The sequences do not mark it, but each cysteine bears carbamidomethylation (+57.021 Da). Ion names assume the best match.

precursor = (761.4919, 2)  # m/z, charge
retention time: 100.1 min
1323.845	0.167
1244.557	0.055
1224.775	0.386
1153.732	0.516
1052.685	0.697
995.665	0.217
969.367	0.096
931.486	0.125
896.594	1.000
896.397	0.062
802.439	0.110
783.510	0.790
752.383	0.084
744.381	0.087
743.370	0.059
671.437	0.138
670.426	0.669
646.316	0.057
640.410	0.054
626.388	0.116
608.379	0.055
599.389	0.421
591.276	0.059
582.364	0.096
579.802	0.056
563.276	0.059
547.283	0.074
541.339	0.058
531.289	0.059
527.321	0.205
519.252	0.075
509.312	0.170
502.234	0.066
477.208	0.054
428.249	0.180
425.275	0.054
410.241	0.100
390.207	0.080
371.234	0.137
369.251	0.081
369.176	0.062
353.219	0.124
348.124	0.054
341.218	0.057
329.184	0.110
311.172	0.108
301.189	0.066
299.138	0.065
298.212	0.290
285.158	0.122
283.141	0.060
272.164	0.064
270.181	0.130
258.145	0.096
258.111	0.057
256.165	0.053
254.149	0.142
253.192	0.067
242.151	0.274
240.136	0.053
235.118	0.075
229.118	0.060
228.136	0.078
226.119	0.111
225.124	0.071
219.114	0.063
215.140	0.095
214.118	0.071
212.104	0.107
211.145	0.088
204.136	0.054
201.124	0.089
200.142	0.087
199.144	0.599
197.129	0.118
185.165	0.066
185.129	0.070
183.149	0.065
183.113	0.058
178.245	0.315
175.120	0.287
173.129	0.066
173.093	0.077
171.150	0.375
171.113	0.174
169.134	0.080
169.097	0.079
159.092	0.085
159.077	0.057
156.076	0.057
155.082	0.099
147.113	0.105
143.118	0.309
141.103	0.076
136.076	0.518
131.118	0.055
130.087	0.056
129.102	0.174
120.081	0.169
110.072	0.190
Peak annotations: y1+ +R 175.12, y5+ 599.39, y6+ +A 670.43, y7+ +I 783.51, y8+ +L 896.59, y9+ +V 995.67, y10+ +G 1052.69, y11+ +T 1153.73, y12+ +A 1224.78, y13+ +V 1323.85, b2+ +VV 199.14, b3+ +V 298.21, b4+ +A 369.25, b6+ +TG 527.32, b7+ +V 626.39, y5-NH3+ 582.36, b6-H2O+ 509.31, b7-H2O+ 608.38, a2+ 171.15, internal AP-CO 141.10, internal VA-CO 143.12, internal AT-H2O 155.08, internal TG 159.08, internal AP 169.10, internal VA 171.11, internal AT 173.09, internal PL-CO 183.15, internal IA 185.13, internal LT-H2O 197.13, internal PL 211.15, internal LT 215.14, internal TGV-H2O 240.14, internal VAT-H2O 254.15, internal TGV 258.15, internal VVA 270.18, internal VAT 272.16, internal VATG 329.18, internal PLLT 425.28
Proposed peptide: VVVATGVLIAPLLTR - 99%
Modifications: none
Chemical formula: C71H128N18O18
Calculated mass: 1520.9654 Da
Precursor mass error: +2.5 ppm
Residues whose order the peaks leave open: P11-T14

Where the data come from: The analysed material came from Moorella thermoacetica ATCC 39073. Sample conditions: strain: ATCC 39073. enzyme=trypsin. The fragmentation method was HCD, and the measurements were made on Orbitrap Fusion Lumos.